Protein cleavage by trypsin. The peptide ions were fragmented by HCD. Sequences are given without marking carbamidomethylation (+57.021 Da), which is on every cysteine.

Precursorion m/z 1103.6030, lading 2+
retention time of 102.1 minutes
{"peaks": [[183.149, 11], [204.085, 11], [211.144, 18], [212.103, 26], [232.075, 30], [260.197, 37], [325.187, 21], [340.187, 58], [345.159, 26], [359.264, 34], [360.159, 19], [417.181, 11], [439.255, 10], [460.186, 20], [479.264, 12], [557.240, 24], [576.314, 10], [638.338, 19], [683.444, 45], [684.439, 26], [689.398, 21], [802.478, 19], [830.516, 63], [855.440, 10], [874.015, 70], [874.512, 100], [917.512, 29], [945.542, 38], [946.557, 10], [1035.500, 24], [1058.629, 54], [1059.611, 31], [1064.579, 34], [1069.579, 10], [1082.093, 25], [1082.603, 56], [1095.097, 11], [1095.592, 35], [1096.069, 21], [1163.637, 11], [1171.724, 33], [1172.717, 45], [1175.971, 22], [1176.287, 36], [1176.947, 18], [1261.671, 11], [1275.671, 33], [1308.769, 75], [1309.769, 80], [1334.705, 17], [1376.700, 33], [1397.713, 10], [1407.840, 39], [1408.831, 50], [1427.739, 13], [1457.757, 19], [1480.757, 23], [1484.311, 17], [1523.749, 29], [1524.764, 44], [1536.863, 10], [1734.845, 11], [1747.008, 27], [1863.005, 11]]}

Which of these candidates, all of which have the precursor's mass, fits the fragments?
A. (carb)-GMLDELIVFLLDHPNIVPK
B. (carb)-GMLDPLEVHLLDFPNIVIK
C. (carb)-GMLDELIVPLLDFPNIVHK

B.

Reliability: confident, 99%
Matched peaks: 183.149: int. PL-28 | 211.144: int. PL | 212.103: int. PN | 232.075: b_2 | 260.197: y_2 | 325.187: int. PNI | 340.187: int. PLE | 345.159: b_3 | 359.264: y_3 | 360.159: int. MLD | 439.255: int. LDPL | 460.186: b_4 | 479.264: int. LEVH | 557.240: b_5 | 576.314: int. PLEVH | 683.444: y_6 | 689.398: int. PLEVHL | 830.516: y_7 | 874.015: y_15(2+) | 874.512: y_15(2+) iso1 | 945.542: y_8 | 1035.500: b_9 | 1058.629: y_9 | 1095.097: precursor-17(2+) | 1171.724: y_10 | 1261.671: b_11 | 1308.769: y_11 | 1309.769: y_11 iso1 | 1376.700: b_12 | 1407.840: y_12 | 1408.831: y_12 iso1 | 1523.749: b_13 | 1524.764: b_13 iso1 | 1536.863: y_13 | 1734.845: b_15 | 1747.008: y_15